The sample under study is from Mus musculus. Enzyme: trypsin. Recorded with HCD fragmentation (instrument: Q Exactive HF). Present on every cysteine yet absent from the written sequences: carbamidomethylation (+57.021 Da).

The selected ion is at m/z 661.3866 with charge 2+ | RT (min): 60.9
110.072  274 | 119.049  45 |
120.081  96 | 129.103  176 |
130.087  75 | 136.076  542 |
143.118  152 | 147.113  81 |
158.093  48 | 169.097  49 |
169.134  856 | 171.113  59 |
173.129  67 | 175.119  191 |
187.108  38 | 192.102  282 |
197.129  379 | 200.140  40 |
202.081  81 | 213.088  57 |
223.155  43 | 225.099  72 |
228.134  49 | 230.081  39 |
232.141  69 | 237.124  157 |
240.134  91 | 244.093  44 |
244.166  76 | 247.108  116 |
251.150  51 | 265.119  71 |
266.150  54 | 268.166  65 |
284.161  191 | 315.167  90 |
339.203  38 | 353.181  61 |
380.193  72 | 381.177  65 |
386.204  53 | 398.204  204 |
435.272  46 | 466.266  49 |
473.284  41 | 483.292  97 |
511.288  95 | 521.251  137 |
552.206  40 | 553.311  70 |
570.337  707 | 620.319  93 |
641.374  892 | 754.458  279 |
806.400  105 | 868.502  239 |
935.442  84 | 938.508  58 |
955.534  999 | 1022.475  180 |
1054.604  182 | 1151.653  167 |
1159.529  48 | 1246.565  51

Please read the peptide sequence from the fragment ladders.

Neutral precursor mass: 1320.759 Da, from m/z 661.3866 at charge 2+.

y ladder from the C-terminus, baseline water + proton = 19.018:
y1 175.119: +156.101 = R
y2 232.141: +57.022 = G
y ion 473.284: +241.143 = a mass that would fit L/I + Q
y ion 570.337: +97.053 = P
y ion 641.374: +71.037 = A
y ion 754.458: +113.084 = L/I
y ion 868.502: +114.044 = N
y ion 955.534: +87.032 = S
y ion 1054.604: +99.070 = V
y ion 1151.653: +97.049 = P
Subtracting the last y ion from MH+: 170.11 = a mass that would fit A + V, or G + L/I

b ions, from the N-terminus, starting at a proton (1.007):
b2 171.113: +170.106 = a mass that would fit A + V, or G + L/I
b3 268.166: +97.053 = P

Reading, N- to C-terminus: [170.106 Da]PVSNLAP[241.143 Da]GR (unresolved stretches are given as masses). Each L may be isoleucine.

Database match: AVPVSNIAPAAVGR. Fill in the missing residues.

170.106: AV, 170.106 by calculation
241.143: AAV, 241.143 by calculation
Its calculated mass is 1320.751 Da, and the precursor gives 1320.759.

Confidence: very strong, 99%
Interpreted peaks:
175.12 → y1+
232.14 → y2+
473.28 → y5+
570.34 → y6+
641.37 → y7+
754.46 → y8+
868.50 → y9+
955.53 → y10+
1054.60 → y11+
1151.65 → y12+
171.11 → b2+
268.17 → b3+
158.09 → y1-NH3+
553.31 → y6-NH3+
938.51 → y10-NH3+
143.12 → a2+
169.10 → internal-AP
169.13 → internal-VP-CO
187.11 → internal-VS
197.13 → internal-VP
200.14 → internal-NI-CO
202.08 → internal-SN
228.13 → internal-NI
240.13 → internal-APA
266.15 → internal-PVS-H2O
284.16 → internal-PVS
315.17 → internal-SNI
339.20 → internal-PAAV
386.20 → internal-SNIA
398.20 → internal-PVSN
511.29 → internal-PVSNI
Likely co-fragmented peptide: YTVQDESHSEWVSCVR (3+), giving b2+ 265.12, y4+ 521.25, y5+ 620.32, y6+ 806.40, y7+ 935.44, y8+ 1022.48, y9+ 1159.53, y10+ 1246.57